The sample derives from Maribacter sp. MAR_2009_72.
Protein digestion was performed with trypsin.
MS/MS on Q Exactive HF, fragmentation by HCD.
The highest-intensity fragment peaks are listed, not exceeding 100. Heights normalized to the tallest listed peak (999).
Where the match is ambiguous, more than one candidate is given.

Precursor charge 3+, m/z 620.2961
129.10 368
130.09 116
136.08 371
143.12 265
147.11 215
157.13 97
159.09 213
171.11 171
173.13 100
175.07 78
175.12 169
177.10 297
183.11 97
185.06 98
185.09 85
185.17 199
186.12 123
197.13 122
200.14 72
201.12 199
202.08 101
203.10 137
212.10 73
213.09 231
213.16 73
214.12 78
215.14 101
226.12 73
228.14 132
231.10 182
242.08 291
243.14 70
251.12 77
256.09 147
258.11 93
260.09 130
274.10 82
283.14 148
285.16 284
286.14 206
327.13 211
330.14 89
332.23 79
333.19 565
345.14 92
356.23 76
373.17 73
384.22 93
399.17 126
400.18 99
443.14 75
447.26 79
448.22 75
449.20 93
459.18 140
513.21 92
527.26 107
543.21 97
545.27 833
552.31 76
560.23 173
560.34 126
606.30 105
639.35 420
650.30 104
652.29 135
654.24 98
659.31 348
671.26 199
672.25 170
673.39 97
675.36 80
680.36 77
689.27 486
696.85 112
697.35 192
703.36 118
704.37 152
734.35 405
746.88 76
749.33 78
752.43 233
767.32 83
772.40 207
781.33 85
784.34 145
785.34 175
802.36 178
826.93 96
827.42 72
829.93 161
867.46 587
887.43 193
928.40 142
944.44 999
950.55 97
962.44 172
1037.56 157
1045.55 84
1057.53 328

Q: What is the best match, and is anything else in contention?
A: TESNQEILGDINPDWK [almost certain, 99%]

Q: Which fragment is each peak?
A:
147.11: y1
333.19: y2
448.22: y3
545.27: y4
659.31: y5
772.40: y6
887.43: y7
944.44: y8
1057.53: y9
231.10: b2
560.23: b5
689.27: b6
802.36: b7
129.10: y1-H2O
130.09: y1-NH3
527.26: y4-H2O
213.09: b2-H2O
543.21: b5-NH3
671.26: b6-H2O
672.25: b6-NH3
784.34: b7-H2O
785.34: b7-NH3
203.10: a2
286.14: internal LGD
327.13: internal NPD
330.14: internal SNQ
399.17: internal PDW
400.18: internal GDIN
459.18: internal ESNQ
513.21: internal NPDW
159.09: imm(W)
Probably co-isolated: DSGLDISYTLR (2+, m/z 620.31): y1 175.12, b3 260.09, b4 373.17, y4 552.31, y5 639.35, y6 752.43, y7 867.46, y9 1037.56